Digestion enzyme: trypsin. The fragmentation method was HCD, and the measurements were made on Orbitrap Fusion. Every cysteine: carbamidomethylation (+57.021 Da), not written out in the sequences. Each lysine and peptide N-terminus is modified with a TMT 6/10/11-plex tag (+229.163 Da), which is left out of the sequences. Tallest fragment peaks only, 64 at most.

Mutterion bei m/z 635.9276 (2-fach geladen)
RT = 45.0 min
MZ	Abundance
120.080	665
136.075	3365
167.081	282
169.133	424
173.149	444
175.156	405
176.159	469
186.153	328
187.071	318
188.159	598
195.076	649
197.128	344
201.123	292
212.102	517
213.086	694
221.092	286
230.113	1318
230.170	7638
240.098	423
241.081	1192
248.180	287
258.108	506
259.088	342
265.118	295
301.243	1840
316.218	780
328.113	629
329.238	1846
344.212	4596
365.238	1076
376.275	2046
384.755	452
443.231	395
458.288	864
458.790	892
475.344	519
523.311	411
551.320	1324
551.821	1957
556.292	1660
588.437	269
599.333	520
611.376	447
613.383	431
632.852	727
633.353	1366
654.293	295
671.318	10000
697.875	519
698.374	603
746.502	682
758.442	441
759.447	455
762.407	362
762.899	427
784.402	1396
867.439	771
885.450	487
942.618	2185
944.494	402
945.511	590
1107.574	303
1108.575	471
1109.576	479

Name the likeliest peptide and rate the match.
VPVGTLVK
ID confidence: 0.98

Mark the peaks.
* 230.170 = whole tag
* 942.618 = y7
* 376.275 = y1
* 329.238 = b1
* 301.243 = a1
* 365.238 = y5-NH3^2
* 746.502 = y5
* 475.344 = y2

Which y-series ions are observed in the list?
y1, y2, y5 and y7.

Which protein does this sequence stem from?
Mitochondrial ribosome-associated GTPase 2 (MTG2, Q9H4K7), residues 157 to 164.